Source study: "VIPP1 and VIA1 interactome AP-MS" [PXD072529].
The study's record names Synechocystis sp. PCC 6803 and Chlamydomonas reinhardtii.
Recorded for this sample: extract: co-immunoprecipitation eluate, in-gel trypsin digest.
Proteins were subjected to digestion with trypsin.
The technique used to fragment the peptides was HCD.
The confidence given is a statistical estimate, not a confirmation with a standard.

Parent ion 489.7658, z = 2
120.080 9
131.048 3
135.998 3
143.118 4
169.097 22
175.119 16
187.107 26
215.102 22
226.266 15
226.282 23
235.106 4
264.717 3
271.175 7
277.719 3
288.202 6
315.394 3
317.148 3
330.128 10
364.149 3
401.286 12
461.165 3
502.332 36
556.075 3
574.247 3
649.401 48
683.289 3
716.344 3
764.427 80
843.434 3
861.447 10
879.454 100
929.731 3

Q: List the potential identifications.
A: VDDFTLLR
ID confidence: confident

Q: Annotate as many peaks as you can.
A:
y_1	175.119
y_2	288.202
y_3	401.286
y_4	502.332
y_5	649.401
y_6	764.427
y_7	879.454
b_2	215.102
b_3	330.128
y_2-17	271.175
y_7-18	861.447
a_2	187.107
internal DFT	364.149
immonium F	120.080

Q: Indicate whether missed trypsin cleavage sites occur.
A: No missed cleavages.